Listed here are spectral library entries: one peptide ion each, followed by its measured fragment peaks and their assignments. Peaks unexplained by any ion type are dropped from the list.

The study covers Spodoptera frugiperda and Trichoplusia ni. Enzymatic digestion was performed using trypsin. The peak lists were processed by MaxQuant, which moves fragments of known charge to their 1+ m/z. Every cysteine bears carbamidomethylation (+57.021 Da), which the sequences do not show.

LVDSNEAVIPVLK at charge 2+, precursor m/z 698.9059
129.102 / 1787 <y1-H2O>
130.086 / 734 <y1-NH3>
147.113 / 1389 <y1>
169.133 / 955 <int(PV-CO)>
185.165 / 8310 <a2>
197.128 / 2012 <int(PV)>
203.066 / 563 <int(DS)>
213.160 / 2276 <b2>
216.098 / 468 <int(NE-CO)>
242.186 / 475 <y2-H2O>
244.094 / 473 <int(NE)>
260.197 / 2837 <y2>
310.212 / 1875 <int(VIP)>
315.133 / 863 <int(NEA)>
328.186 / 976 <b3>
402.162 / 493 <int(SNEA)>
414.199 / 515 <int(NEAV)>
446.151 / 561 <int(DSNE)>
456.318 / 9999 <y4>
569.402 / 1753 <y5>
668.470 / 910 <y6>
729.345 / 487 <b7>
739.508 / 1424 <y7>
868.553 / 535 <y8>
1184.654 / 759 <y11>
Estimated confidence: firm

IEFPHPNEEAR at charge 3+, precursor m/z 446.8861
110.072 / 2702 <imm H>
120.081 / 1556 <imm F>
158.092 / 253 <y1-NH3>
175.119 / 1230 <y1>
207.124 / 1531 <int(PH-CO)>
212.103 / 381 <int(PN)>
215.139 / 1898 <a2>
229.131 / 139 <y2-NH3>
235.118 / 2583 <int(PH)>
243.134 / 790 <b2>
246.156 / 1429 <y2>
249.123 / 874 <int(EF-CO)>
277.118 / 330 <int(EF)>
341.145 / 215 <int(PNE)>
375.199 / 377 <y3>
382.187 / 472 <int(FPH)>
470.188 / 236 <int(PNEE)>
504.241 / 296 <y4>
601.256 / 381 <y5-NH3>
618.283 / 826 <y5>
698.309 / 519 <y6-NH3>
715.336 / 9999 <y6>
834.384 / 1207 <y7-H2O>
852.395 / 2597 <y7>
949.448 / 1694 <y8>
1096.516 / 138 <y9>
1207.548 / 329 <y10-H2O>
Estimated confidence: firm

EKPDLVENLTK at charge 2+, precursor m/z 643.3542
129.102 / 9999 <y1-H2O>
130.087 / 1004 <y1-NH3>
147.113 / 1929 <y1>
240.134 / 5092 <b2-H2O>
248.161 / 638 <y2>
326.170 / 1005 <int(PDL)>
475.287 / 756 <y4>
604.330 / 812 <y5>
668.322 / 516 <int(PDLVEN)>
816.484 / 1095 <y7>
1028.563 / 7123 <y9>
Estimated confidence: firm